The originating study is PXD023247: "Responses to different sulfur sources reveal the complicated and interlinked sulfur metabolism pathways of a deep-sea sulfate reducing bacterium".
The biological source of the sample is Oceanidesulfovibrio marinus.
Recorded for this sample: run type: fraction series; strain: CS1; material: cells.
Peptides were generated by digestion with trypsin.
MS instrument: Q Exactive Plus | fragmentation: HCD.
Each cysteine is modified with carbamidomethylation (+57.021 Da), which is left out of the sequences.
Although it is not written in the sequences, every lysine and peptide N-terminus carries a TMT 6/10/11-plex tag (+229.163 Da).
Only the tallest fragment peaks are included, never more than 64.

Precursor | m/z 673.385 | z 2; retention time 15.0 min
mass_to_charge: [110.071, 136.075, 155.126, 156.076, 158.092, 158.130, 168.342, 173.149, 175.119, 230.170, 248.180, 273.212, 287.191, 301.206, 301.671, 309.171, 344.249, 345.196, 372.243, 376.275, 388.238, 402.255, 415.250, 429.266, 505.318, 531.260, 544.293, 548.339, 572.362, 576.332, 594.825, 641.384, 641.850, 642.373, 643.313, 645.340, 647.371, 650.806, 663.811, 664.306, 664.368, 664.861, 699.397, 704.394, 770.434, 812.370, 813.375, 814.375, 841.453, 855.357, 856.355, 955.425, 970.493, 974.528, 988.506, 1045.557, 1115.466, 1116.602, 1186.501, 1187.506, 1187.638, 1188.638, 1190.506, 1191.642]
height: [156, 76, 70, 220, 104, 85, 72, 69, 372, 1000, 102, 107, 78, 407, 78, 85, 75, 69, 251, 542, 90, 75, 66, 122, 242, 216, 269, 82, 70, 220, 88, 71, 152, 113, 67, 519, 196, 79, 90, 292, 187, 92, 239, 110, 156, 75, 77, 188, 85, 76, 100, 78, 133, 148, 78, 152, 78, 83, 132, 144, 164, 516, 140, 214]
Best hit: AAGFAGHEK
P(correct): 99%
Intensity explained: 43%; Bond coverage: 8 of 8; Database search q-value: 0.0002; Stretches of unproven order: none
Assignments: 376.28 = y1, 505.32 = y2, 642.37 = y3, 699.40 = y4, 770.43 = y5, 974.53 = y7, 1045.56 = y8, 301.21 = b1, 372.24 = b2, 429.27 = b3, 576.33 = b4, 647.37 = b5, 704.39 = b6, 841.45 = b7, 970.49 = b8, 273.21 = a1, 344.25 = a2, 548.34 = a4, 110.07 = immonium H, 230.17 = cleaved tag